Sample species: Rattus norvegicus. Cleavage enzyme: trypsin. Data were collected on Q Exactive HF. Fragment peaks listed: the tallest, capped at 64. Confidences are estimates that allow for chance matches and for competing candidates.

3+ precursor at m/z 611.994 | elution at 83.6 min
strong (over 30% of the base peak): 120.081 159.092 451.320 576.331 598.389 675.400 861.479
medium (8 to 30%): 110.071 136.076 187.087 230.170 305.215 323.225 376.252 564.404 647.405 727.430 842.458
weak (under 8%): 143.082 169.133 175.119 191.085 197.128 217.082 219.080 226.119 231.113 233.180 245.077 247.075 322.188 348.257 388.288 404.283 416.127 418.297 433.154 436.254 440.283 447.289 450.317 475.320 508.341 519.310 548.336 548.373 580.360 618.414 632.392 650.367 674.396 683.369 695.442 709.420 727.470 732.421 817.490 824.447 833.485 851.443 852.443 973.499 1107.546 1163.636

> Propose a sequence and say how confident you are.
[+304.2071]-AAEVWMDEFK[+304.2071] [near certain]

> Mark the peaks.
Imm-F at 120.081, Imm-W at 159.092, internal DE-28 at 217.082, internal MD-28 at 219.080, internal DE at 245.077, internal MD at 247.075, whole tag at 305.215, a1 at 348.257, b1 at 376.252, internal WMD at 433.154, b2 at 447.289, y1 at 451.320, a3 at 548.336, b3 at 576.331, y2 at 598.389, a4 at 647.405, b4 at 675.400, y3-18 at 709.420, y3 at 727.430, y4-18 at 824.447, a5 at 833.485, y4 at 842.458, b5 at 861.479, y5 at 973.499, b7 at 1107.546

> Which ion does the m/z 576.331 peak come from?
m/z 576.331 is identified as b3, representing the first 3 residues (AAE), charge 1+.

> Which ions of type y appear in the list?
y1, y2, y3, y4 and y5.

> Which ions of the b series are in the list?
b1, b2, b3, b4, b5 and b7.